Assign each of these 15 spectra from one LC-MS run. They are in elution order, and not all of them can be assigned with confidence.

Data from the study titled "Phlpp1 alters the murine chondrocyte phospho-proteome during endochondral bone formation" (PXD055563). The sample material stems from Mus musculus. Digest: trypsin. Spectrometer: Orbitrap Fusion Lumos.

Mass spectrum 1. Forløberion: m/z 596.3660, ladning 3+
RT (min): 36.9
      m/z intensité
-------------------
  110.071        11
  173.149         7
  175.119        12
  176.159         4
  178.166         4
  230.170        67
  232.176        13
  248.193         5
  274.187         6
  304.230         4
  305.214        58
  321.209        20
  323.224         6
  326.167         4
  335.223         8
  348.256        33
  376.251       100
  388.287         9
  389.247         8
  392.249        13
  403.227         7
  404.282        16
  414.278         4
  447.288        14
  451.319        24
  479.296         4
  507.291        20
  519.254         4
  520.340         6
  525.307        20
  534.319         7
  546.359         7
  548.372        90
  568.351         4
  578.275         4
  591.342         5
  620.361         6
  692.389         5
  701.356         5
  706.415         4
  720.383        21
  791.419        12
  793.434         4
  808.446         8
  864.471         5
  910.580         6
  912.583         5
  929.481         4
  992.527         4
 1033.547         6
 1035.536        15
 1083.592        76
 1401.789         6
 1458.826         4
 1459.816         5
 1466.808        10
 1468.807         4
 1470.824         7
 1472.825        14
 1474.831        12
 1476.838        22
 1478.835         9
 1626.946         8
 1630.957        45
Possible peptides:
1. (tmtpro)-AASGEAK(tmtpro)P(ox)K(tmtpro) - low, 40%
Measured neutral mass: 1786.076 Da
Ions assigned: {"376.251": "b1", "305.214": "whole tag", "348.256": "a1", "451.319": "y1", "720.383": "b5", "447.288": "b2", "791.419": "b6", "546.359": "y2-18", "534.319": "b3", "591.342": "b4", "692.389": "a5", "706.415": "y8^2"}

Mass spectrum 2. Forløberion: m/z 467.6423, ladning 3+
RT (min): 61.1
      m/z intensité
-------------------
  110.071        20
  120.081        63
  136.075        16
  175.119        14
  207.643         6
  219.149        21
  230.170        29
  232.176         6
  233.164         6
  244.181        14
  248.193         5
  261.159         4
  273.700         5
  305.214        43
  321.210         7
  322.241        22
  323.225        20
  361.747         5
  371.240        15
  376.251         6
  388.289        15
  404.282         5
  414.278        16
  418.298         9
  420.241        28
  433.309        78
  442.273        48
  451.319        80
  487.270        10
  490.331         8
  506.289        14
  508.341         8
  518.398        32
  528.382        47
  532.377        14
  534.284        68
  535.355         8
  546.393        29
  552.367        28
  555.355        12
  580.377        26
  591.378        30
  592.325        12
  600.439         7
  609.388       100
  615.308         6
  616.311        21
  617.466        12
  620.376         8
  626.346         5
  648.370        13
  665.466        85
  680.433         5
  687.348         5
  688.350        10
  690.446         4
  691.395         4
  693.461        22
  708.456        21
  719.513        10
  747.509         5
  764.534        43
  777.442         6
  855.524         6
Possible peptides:
1. (tmtpro)-KIFVGTK(tmtpro) - low, 45%
2. K(tmtpro)IFVGTK(tmtpro) - very low, 35%
The fragments leave the site open.
Measured neutral mass: 1399.905 Da
Ions assigned (first sequence): {"609.388": "y3", "665.466": "a3", "451.319": "y1", "433.309": "b1", "120.081": "immonium F", "528.382": "b2-18", "305.214": "whole tag", "518.398": "a2", "591.378": "y3-18", "546.393": "b2", "552.367": "y2", "693.461": "b3", "708.456": "y4", "233.164": "IF-28 internal", "855.524": "y5", "273.700": "b2^2", "690.446": "y4-18", "261.159": "IF internal"}

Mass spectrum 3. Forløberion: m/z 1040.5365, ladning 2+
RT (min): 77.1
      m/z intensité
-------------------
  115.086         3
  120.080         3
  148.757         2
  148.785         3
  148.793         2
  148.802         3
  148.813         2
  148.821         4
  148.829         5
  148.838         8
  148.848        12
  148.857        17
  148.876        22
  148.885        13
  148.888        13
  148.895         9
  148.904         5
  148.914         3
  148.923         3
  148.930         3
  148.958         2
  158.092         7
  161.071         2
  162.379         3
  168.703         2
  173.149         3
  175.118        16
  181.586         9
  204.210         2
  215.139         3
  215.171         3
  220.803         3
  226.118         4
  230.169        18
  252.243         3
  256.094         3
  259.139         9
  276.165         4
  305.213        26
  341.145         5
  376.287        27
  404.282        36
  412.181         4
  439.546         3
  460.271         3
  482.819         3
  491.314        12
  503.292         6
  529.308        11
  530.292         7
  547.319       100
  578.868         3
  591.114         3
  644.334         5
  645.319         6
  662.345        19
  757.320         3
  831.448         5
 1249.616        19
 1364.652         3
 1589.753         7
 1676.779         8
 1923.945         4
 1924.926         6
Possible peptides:
1. (tmtpro)-VSPQDANSLMAN(deam)GTLTR - high, 99%
Modifications: a TMTpro tag on the N-terminus and deamidation on N12; Calculated monoisotopic mass: 2079.0591 Da; Measured neutral mass: 2079.058 Da
Ions assigned: {"547.319": "y5", "404.282": "b1", "376.287": "a1", "305.213": "whole tag", "1249.616": "y12", "662.345": "y6", "175.118": "y1", "491.314": "b2", "529.308": "y5-18", "259.139": "y2-17", "1676.779": "y16", "1589.753": "y15", "158.092": "y1-17", "530.292": "y5-17", "645.319": "y6-17", "831.448": "b5", "644.334": "y6-18", "341.145": "PQD internal", "226.118": "PQ internal", "276.165": "y2", "412.181": "PQDA internal", "1364.652": "y13", "215.139": "TL internal"}

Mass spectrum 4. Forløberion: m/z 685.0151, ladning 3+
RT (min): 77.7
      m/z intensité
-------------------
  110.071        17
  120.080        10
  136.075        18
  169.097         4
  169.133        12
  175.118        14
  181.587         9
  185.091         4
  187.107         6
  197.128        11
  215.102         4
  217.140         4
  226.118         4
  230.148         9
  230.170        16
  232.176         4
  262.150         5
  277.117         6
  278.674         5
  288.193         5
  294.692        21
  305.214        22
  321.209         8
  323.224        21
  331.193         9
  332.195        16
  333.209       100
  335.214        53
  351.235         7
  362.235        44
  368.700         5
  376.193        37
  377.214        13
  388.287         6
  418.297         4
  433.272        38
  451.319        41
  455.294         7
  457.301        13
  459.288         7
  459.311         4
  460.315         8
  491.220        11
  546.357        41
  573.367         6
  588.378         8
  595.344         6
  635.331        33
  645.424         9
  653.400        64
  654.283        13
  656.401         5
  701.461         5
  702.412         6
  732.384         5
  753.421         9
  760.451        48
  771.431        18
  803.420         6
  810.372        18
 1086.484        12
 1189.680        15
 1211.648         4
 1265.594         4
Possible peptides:
1. (tmtpro)-GPPQSPVFEGVYN(deam)NSR - high, 99%
Modifications: a TMTpro tag on the N-terminus and deamidation on N13; Calculated monoisotopic mass: 2052.0237 Da; Protein's organism: Mus musculus; Measured neutral mass: 2052.023 Da
Ions assigned: {"362.235": "b1", "376.193": "y3", "305.214": "whole tag", "810.372": "y7", "771.431": "b5", "136.075": "immonium Y", "175.118": "y1", "654.283": "y5", "1086.484": "y9", "491.220": "y4", "120.080": "immonium F", "753.421": "b5-18", "459.288": "b2", "262.150": "y2"}

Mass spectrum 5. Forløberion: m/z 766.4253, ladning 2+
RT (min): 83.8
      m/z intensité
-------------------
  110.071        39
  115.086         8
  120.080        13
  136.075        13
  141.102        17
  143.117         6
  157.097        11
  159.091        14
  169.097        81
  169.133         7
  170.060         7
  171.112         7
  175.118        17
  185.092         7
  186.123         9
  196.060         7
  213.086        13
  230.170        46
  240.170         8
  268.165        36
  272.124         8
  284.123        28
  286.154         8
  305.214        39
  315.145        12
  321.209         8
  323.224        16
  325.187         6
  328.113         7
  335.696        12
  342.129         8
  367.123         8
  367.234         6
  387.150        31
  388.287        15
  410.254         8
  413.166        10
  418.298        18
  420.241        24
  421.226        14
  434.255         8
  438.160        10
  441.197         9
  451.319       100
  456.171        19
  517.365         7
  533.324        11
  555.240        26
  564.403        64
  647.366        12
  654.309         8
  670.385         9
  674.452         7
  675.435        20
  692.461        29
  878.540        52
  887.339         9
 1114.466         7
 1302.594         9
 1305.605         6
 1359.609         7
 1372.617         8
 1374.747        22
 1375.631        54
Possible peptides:
1. VGDDPAVWQLK(tmtpro) - high, 99%
Modifications: a TMTpro tag on K11; Calculated monoisotopic mass: 1530.8367 Da; Protein's organism: Mus musculus; Measured neutral mass: 1530.836 Da
Ions assigned: {"451.319": "y1", "564.403": "y2", "878.540": "y4", "305.214": "whole tag", "268.165": "PAV internal", "387.150": "b4", "692.461": "y3", "284.123": "DPA internal", "555.240": "b6", "675.435": "y3-17", "159.091": "immonium W", "157.097": "b2", "654.309": "b7", "272.124": "b3", "328.113": "DDP internal", "674.452": "y3-18"}

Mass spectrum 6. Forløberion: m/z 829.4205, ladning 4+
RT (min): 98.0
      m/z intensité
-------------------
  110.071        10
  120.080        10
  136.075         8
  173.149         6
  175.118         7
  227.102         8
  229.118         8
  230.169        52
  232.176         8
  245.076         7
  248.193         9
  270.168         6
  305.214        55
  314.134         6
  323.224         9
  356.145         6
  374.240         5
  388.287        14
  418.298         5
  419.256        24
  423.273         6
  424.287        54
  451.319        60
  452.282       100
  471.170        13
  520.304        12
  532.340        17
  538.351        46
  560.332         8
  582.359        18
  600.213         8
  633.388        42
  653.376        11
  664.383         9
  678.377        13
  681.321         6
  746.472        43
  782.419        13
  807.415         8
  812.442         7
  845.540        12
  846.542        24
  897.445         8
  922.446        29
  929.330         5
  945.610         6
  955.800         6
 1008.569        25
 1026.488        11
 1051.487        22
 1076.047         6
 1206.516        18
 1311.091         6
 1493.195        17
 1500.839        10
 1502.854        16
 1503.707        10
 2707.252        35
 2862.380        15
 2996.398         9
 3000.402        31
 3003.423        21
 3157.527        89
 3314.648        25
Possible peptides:
1. (tmtpro)-FPEEDEILEK(tmtpro)DEALEDEDSK(tmtpro) with a sodium ion in place of a proton (+21.982 Da) (unlocalised) - fairly high, 90%
Protein's organism: Mus musculus; Measured neutral mass: 3313.653 Da
Ions assigned: {"452.282": "b1", "451.319": "y1", "305.214": "whole tag", "424.287": "a1", "538.351": "y2", "922.446": "b5", "3314.648": "prec", "1051.487": "b6", "471.170": "PEED internal", "678.377": "b3", "782.419": "y4", "653.376": "y3", "1026.488": "y6", "120.080": "immonium F", "600.213": "PEEDE internal", "897.445": "y5", "807.415": "b4", "356.145": "PEE internal", "1076.047": "y13^2", "681.321": "y9^2"}

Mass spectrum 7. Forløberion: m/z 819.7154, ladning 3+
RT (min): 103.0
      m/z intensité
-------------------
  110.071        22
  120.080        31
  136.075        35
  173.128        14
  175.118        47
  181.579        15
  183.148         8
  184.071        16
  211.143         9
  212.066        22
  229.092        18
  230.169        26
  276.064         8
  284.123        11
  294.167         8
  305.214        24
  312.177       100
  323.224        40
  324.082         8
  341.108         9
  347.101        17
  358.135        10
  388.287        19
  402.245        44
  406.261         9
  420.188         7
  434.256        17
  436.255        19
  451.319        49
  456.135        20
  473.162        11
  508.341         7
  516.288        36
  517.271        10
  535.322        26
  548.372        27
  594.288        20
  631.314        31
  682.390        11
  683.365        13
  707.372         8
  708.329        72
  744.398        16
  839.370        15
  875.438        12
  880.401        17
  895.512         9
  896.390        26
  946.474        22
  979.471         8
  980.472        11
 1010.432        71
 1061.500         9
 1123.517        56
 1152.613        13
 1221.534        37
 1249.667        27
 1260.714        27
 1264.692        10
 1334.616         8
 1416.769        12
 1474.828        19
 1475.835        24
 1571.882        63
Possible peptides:
1. (tmtpro)-EC(cam)NMGNLIC(cam)DAMINN(deam)NLR - low, 55%
2. (tmtpro)-EC(cam)NMGNLIC(cam)DAMIN(deam)NNLR - low, 45%
The fragments leave the site open.
Measured neutral mass: 2456.124 Da
Ions assigned (first sequence): {"708.329": "b3", "1010.432": "b6", "1123.517": "b7", "175.118": "y1", "402.245": "y3", "1221.534": "y10", "631.314": "y5", "896.390": "b5", "305.214": "whole tag", "946.474": "y8", "594.288": "b2", "434.256": "b1", "347.101": "C(cam)DA internal", "744.398": "y6", "839.370": "b4", "875.438": "y7", "517.271": "y4", "406.261": "a1", "1061.500": "y9", "1334.616": "y11"}

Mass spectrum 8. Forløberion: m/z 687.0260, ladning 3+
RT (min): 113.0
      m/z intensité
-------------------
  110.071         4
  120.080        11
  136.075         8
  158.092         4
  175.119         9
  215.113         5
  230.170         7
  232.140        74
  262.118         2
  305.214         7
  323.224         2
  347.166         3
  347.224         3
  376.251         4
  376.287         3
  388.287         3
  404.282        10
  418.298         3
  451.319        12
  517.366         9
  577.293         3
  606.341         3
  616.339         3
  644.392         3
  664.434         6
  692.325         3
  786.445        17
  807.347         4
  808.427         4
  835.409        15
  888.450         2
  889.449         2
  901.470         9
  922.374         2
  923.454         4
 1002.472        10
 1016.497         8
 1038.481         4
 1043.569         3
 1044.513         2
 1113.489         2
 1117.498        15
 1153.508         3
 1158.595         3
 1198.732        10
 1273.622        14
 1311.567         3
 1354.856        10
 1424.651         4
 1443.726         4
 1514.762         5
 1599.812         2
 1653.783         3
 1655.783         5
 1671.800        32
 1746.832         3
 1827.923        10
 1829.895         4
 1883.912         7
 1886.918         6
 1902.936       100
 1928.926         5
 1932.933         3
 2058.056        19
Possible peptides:
1. (tmtpro)-VIFLEDDDVAAVVDGR plus a sodium ion in place of a proton (+21.982 Da), site not determined - fairly high, 90%
Protein's organism: Mus musculus; Measured neutral mass: 2058.056 Da
Ions assigned: {"232.140": "y2", "786.445": "y8", "1273.622": "b8", "120.080": "immonium F", "1827.923": "b14", "404.282": "b1", "901.470": "y9", "517.366": "b2", "175.119": "y1", "1016.497": "y10", "305.214": "whole tag", "664.434": "b3", "1514.762": "b11", "215.113": "y2-17", "1655.783": "y15", "158.092": "y1-17", "1443.726": "b10", "1043.569": "b6", "1158.595": "b7", "376.287": "a1", "1153.508": "y11", "347.166": "y3", "616.339": "y6"}

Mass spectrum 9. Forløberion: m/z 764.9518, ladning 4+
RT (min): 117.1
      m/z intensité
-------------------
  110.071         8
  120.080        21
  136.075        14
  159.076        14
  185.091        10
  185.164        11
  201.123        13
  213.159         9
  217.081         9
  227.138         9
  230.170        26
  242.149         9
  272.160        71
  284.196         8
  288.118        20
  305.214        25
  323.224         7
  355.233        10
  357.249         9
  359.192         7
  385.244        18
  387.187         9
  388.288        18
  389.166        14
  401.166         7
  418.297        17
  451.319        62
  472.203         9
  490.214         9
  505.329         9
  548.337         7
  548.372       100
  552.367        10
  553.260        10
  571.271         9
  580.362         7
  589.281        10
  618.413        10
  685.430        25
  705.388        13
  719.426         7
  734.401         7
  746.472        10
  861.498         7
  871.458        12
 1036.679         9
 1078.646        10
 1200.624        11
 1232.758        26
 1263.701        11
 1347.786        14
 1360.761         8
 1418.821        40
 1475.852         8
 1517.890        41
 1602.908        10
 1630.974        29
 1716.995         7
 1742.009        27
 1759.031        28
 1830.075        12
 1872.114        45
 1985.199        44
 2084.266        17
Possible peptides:
1. TGIIVTTSEAVLLQLVADK(tmtpro)DHPK(tmtpro) - high, 99%
Modifications: a TMTpro tag on K19 and a TMTpro tag on K23; Calculated monoisotopic mass: 3055.7778 Da; Protein's organism: Mus musculus; Measured neutral mass: 3055.778 Da
Ions assigned: {"548.372": "y2", "272.160": "b3", "451.319": "y1", "1872.114": "y11", "1985.199": "y12", "1517.890": "y8", "1418.821": "y7", "1630.974": "y9", "1759.031": "y10", "1742.009": "y10-17", "1232.758": "y5", "305.214": "whole tag", "685.430": "y3", "288.118": "SEA internal", "385.244": "b4", "2084.266": "y13", "389.166": "TSEA internal", "159.076": "b2", "1347.786": "y6", "201.123": "VT internal", "185.164": "IV-28 internal", "355.233": "LLQ internal", "242.149": "LQ internal", "213.159": "IV internal", "357.249": "a4", "217.081": "SE internal", "387.187": "SEAV internal", "284.196": "GII internal", "110.071": "immonium H", "548.337": "DK(tmtpro) internal", "734.401": "ADK(tmtpro)D internal"}

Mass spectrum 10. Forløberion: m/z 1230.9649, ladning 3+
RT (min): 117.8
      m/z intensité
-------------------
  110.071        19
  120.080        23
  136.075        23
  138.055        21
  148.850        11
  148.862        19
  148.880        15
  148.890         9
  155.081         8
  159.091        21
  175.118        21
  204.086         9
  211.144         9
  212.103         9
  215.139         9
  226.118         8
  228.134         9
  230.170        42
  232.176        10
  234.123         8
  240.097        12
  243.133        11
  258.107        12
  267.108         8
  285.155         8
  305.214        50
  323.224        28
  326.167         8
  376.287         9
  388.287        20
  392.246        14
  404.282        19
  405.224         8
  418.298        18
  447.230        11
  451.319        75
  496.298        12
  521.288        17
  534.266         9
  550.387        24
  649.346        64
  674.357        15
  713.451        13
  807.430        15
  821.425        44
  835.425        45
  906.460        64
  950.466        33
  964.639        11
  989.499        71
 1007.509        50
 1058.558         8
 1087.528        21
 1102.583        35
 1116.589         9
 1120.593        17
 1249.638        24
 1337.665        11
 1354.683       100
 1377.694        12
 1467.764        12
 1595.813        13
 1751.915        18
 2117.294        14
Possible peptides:
1. (tmtpro)-SEQWATIEQLC(cam)STVGVQLPGLHEFGAVGGSAR with an M+2 precursor - high, 99%
Modifications: a TMTpro tag on the N-terminus and carbamidomethylation on C11; Calculated monoisotopic mass: 3687.8640 Da; Protein's organism: Mus musculus; Measured neutral mass: 3689.873 Da (M+2 peak)
Ions assigned: {"1354.683": "y14", "989.499": "b6-18", "906.460": "b5", "649.346": "b3", "1007.509": "b6", "305.214": "whole tag", "835.425": "b4", "821.425": "y9", "1102.583": "b7-18", "950.466": "y10", "1249.638": "b8", "120.080": "immonium F", "175.118": "y1", "159.091": "immonium W", "1087.528": "y11", "110.071": "immonium H", "1751.915": "y18", "1120.593": "b7", "521.288": "b2", "674.357": "y8", "807.430": "a4", "392.246": "b1", "1595.813": "y16", "240.097": "EQ-18 internal", "1377.694": "b9", "258.107": "EQ internal", "1467.764": "y15", "1337.665": "y14-17", "243.133": "IE internal", "447.230": "y5", "228.134": "VQ internal", "534.266": "PGLHE internal", "211.144": "LP internal", "215.139": "TI internal", "267.108": "HE internal", "405.224": "PGLH internal", "285.155": "GVQ internal", "155.081": "PG internal"}

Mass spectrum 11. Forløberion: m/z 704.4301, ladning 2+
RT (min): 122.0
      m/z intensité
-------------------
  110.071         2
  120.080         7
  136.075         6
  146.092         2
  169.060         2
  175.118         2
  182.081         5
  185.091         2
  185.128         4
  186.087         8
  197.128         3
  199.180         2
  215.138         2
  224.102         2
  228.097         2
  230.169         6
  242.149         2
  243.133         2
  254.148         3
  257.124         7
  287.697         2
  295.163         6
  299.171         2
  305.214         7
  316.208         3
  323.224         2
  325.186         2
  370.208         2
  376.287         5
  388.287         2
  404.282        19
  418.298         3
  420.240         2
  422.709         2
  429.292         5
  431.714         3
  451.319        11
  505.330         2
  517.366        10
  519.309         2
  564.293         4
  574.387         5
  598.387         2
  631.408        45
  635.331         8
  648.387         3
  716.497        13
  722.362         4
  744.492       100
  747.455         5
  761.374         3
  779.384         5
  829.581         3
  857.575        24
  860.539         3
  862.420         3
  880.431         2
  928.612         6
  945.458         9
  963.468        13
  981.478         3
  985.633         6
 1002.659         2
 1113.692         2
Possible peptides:
1. (tmtpro)-VIGGLLAGQLY - high, 99%
Modifications: a TMTpro tag on the N-terminus; Calculated monoisotopic mass: 1406.8458 Da; Protein's organism: Mus musculus; Measured neutral mass: 1406.846 Da
Ions assigned: {"744.492": "b5", "631.408": "b4", "857.575": "b6", "404.282": "b1", "716.497": "a5", "517.366": "b2", "186.087": "GQ internal", "257.124": "AGQ internal", "305.214": "whole tag", "928.612": "b7", "295.163": "y2", "136.075": "immonium Y", "985.633": "b8", "376.287": "a1", "182.081": "y1", "574.387": "b3", "185.128": "LA internal", "829.581": "a6", "242.149": "QL internal", "1113.692": "b9", "370.208": "LAGQ internal", "299.171": "GQL internal"}

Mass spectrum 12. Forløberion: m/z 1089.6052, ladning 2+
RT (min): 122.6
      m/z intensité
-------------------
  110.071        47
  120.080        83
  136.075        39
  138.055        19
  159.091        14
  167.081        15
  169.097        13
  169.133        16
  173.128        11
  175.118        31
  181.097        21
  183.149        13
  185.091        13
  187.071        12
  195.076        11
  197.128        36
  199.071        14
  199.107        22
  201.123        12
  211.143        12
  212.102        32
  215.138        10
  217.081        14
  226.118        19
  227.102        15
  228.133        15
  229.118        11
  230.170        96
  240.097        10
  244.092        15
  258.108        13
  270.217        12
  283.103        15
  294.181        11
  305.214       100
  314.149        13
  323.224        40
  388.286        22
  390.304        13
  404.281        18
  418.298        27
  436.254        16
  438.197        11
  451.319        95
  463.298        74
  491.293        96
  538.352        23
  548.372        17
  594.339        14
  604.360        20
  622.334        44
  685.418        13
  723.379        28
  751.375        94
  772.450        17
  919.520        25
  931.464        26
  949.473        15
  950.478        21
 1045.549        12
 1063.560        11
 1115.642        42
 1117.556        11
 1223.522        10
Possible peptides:
1. (tmtpro)-WMEPTIPVFSFSK(tmtpro) with an M+1 precursor - high, 99%
Modifications: a TMTpro tag on the N-terminus and a TMTpro tag on K13; Calculated monoisotopic mass: 2176.1888 Da; Protein's organism: Mus musculus; Measured neutral mass: 2177.196 Da (M+1 peak)
Ions assigned: {"305.214": "whole tag", "491.293": "b1", "451.319": "y1", "751.375": "b3", "120.080": "immonium F", "463.298": "a1", "622.334": "b2", "1115.642": "y7", "197.128": "PV internal", "723.379": "a3", "931.464": "b5-18", "919.520": "y5", "538.352": "y2", "199.107": "PT internal", "950.478": "b5 iso1", "181.097": "PT-18 internal", "772.450": "y4", "169.133": "PV-28 internal", "227.102": "EP internal", "949.473": "b5", "159.091": "immonium W", "594.339": "a2", "685.418": "y3", "183.149": "IP-28 internal", "211.143": "IP internal", "215.138": "TI internal"}

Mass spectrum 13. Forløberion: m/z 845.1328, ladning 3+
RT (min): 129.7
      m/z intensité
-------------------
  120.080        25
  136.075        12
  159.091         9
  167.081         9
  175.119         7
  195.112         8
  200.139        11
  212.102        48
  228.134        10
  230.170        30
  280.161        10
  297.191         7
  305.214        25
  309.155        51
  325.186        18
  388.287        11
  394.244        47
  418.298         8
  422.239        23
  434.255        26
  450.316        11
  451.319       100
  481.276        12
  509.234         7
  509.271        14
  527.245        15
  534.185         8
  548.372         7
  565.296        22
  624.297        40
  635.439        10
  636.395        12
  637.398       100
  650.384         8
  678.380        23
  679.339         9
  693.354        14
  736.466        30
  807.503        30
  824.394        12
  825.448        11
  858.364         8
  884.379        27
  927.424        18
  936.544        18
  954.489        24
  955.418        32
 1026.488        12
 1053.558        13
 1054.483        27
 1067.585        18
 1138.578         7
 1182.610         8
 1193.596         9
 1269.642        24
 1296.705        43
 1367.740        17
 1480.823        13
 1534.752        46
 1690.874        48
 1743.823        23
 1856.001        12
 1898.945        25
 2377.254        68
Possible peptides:
1. (tmtpro)-EMIFEVLAPLAENDAIK(tmtpro) plus a sodium ion in place of a proton (+21.982 Da), site not determined - fairly high, 90%
Measured neutral mass: 2532.377 Da
Ions assigned: {"451.319": "y1", "1296.705": "y9", "434.255": "b1", "1898.945": "b14", "305.214": "whole tag", "120.080": "immonium F", "954.489": "b5", "678.380": "b3", "565.296": "b2", "1367.740": "y10", "1053.558": "b6", "1480.823": "y11", "1856.001": "y14", "825.448": "b4", "635.439": "y3", "650.384": "a3"}

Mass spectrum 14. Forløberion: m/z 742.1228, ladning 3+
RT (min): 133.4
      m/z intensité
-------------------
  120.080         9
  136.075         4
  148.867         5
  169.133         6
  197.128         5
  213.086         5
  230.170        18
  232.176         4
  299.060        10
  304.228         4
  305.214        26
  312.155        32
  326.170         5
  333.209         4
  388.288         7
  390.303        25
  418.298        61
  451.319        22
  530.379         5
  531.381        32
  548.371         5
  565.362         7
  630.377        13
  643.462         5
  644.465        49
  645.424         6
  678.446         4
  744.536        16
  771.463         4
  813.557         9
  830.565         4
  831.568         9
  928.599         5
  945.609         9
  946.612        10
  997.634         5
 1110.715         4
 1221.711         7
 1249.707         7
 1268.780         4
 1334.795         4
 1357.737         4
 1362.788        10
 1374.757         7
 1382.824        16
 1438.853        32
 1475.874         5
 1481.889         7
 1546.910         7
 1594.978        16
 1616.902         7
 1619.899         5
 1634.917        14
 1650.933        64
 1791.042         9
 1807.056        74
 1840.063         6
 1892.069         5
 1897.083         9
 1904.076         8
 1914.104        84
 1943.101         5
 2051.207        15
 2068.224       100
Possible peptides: no peptide assigned
Measured neutral mass: 2223.347 Da

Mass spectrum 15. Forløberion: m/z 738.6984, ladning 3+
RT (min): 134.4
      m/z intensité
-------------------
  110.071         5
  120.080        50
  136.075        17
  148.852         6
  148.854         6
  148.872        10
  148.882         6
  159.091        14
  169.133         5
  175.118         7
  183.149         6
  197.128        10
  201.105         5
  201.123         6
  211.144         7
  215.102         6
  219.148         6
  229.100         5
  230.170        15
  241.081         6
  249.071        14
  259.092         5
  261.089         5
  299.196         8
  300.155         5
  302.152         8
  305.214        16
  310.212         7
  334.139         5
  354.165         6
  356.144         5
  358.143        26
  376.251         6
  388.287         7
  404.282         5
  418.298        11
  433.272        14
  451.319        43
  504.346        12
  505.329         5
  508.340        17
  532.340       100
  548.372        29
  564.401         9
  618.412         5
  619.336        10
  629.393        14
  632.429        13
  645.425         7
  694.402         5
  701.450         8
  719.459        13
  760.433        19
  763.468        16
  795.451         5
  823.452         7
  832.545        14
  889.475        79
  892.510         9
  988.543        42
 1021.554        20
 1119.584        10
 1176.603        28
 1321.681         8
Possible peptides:
1. (tmtpro)-AGVPMEVMGLMLGEFVDD - high, 99%
Modifications: a TMTpro tag on the N-terminus; Calculated monoisotopic mass: 2213.0743 Da; Protein's organism: Mus musculus; Measured neutral mass: 2213.073 Da
Ions assigned: {"532.340": "b3", "889.475": "b6", "120.080": "immonium F", "988.543": "b7", "1176.603": "b9", "358.143": "PME internal", "760.433": "b5", "305.214": "whole tag", "249.071": "y2", "433.272": "b2", "629.393": "b4", "504.346": "a3", "1119.584": "b8", "197.128": "VP internal", "302.152": "MGL internal", "376.251": "b1", "215.102": "VD internal", "169.133": "VP-28 internal", "201.105": "PM-28 internal", "261.089": "ME internal", "300.155": "LGE internal", "334.139": "GEF internal", "229.100": "PM internal"}